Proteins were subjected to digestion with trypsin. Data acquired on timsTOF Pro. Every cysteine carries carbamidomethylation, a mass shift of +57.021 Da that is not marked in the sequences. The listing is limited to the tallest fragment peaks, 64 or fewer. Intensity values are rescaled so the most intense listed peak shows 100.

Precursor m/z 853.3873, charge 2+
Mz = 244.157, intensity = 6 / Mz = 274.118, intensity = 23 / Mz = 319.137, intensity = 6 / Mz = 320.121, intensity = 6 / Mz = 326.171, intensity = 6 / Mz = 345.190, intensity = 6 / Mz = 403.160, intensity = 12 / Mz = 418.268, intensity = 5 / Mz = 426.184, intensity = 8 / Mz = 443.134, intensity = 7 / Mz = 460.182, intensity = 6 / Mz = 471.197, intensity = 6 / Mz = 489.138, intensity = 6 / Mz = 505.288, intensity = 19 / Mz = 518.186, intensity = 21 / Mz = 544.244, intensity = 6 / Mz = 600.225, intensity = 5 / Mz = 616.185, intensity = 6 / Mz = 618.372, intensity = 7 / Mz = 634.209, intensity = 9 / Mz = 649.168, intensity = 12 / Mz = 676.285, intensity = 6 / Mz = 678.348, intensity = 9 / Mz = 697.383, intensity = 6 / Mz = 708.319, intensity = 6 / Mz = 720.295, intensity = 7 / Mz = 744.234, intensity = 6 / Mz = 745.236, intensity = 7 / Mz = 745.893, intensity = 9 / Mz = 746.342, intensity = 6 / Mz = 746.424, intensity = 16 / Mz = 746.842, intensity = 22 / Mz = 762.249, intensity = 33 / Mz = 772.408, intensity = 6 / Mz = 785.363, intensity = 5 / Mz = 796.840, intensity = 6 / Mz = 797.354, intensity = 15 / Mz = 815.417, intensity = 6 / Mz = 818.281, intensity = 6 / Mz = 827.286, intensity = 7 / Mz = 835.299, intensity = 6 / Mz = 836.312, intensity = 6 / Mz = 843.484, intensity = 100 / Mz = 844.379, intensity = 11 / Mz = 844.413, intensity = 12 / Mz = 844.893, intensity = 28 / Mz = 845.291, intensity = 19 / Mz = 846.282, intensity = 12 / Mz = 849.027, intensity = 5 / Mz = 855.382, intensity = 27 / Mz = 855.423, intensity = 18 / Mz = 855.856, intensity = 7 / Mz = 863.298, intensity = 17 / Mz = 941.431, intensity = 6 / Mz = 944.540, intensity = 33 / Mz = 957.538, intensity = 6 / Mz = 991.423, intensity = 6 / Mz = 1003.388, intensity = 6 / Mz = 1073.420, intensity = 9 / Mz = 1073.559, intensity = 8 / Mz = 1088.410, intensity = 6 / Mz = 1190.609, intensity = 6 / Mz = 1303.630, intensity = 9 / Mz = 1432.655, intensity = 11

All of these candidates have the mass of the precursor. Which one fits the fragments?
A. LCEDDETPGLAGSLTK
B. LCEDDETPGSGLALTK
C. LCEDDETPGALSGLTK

Answer: C
Number of matched b and y ions: 10 for A, 9 for B and 13 for C.

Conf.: firm, 99%
Peak assignments:
274.118: b(2)
403.160: b(3)
418.268: y(4)
489.138: int EDDE
505.288: y(5)
518.186: b(4)
618.372: y(6)
708.319: y(14)-NH3++
744.234: b(6)-H2O
746.424: y(8)
762.249: b(6)
796.840: y(15)++
835.299: a(7)
843.484: y(9)
844.379: p-H2O++
844.893: p-NH3++
845.291: b(7)-H2O
863.298: b(7)
944.540: y(10)
1073.559: y(11)
1088.410: b(10)
1303.630: y(13)
1432.655: y(14)